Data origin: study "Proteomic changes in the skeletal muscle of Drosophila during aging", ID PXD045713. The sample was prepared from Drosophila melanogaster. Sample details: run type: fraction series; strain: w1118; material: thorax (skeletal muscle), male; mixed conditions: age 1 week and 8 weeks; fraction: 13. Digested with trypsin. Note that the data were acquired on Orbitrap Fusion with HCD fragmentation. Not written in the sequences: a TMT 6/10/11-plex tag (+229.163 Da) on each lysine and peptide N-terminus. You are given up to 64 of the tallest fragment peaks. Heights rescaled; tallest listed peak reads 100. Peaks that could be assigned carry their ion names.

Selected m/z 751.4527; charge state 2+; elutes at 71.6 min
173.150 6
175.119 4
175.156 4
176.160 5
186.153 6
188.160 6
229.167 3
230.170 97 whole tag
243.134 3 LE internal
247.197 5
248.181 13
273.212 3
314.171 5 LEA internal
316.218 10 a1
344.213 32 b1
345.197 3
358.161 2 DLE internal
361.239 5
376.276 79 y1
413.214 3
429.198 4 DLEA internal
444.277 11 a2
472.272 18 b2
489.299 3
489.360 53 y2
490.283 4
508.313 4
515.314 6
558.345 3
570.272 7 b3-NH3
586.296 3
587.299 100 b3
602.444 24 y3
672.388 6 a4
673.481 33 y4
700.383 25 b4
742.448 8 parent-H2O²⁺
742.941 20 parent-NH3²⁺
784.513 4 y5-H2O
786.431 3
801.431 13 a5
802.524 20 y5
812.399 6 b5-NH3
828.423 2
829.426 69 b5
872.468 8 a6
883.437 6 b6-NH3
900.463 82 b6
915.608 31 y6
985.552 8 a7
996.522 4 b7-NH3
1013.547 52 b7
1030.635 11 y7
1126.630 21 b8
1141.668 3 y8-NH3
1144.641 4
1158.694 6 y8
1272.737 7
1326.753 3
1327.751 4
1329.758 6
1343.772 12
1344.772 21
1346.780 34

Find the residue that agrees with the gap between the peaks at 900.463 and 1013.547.
For a gap of 113.084, the match is leucine or isoleucine (L/I), with residue mass 113.084.

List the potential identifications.
NQDLEAIIK
Conf.: 99%

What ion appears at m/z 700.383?
m/z 700.383 = b4; the first 4 residues (NQDL), charge 1+.